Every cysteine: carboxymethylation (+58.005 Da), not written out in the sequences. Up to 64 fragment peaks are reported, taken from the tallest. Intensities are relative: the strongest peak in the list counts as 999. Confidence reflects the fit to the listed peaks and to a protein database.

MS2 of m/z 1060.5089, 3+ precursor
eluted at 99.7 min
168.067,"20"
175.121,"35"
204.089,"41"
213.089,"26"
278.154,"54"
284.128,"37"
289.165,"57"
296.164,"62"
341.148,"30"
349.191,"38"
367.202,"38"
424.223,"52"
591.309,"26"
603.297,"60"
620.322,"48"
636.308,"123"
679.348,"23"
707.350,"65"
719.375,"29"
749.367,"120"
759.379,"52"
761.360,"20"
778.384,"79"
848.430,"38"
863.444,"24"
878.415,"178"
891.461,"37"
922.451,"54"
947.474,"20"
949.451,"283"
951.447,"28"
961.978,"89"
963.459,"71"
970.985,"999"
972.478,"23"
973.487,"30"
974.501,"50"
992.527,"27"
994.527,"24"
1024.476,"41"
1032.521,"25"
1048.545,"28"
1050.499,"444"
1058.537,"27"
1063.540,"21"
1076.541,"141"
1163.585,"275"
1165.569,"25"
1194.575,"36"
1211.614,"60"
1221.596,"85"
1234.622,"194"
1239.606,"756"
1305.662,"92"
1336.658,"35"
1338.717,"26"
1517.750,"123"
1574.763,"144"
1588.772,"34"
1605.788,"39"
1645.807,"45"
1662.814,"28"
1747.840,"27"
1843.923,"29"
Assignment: KSDLFQEDLYPPTAGPDAALTAEEW(+31.99)LGGR (good, 90%)
Formula: C141H211N35O49; Bonds covered: 20 of 28; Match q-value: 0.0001; Residues whose order the peaks leave open: K1-F5, P12-T13, P16-D17, W25-L26
Assignments: [(175.121, "y(1)"), (289.165, "y(3)"), (620.322, "y(5)"), (749.367, "y(6)"), (878.415, "y(7)"), (949.451, "y(8)"), (1050.499, "y(9)"), (1163.585, "y(10)"), (1234.622, "y(11)"), (1305.662, "y(12)"), (1517.750, "y(14)"), (759.379, "y(14) 2+"), (1574.763, "y(15)"), (1645.807, "y(16)"), (1843.923, "y(18)"), (922.451, "y(18) 2+"), (970.985, "y(19) 2+"), (296.164, "b(5) 2+"), (719.375, "b(6)"), (848.430, "b(7)"), (963.459, "b(8)"), (1076.541, "b(9)"), (1239.606, "b(10)"), (1336.658, "b(11)"), (1605.788, "b(14)"), (1662.814, "b(15)"), (973.487, "b(18) 2+"), (603.297, "y(5)-NH3"), (961.978, "y(19)-H2O 2+"), (1058.537, "b(9)-H2O"), (1221.596, "b(10)-H2O"), (1588.772, "b(14)-NH3"), (1048.545, "a(9)"), (1211.614, "a(10)"), (213.089, "internal PD"), (284.128, "internal PDA"), (341.148, "internal AGPD"), (367.202, "internal PPTA"), (424.223, "internal PPTAG")]

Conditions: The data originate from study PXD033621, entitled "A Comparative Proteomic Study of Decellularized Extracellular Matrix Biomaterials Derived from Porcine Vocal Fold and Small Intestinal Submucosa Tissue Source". The sample was sourced from Sus scrofa. Experimental condition: material: small intestinal submucosa; treatment: decellularized (commercial). Protease: trypsin. Spectrometer: Orbitrap Fusion.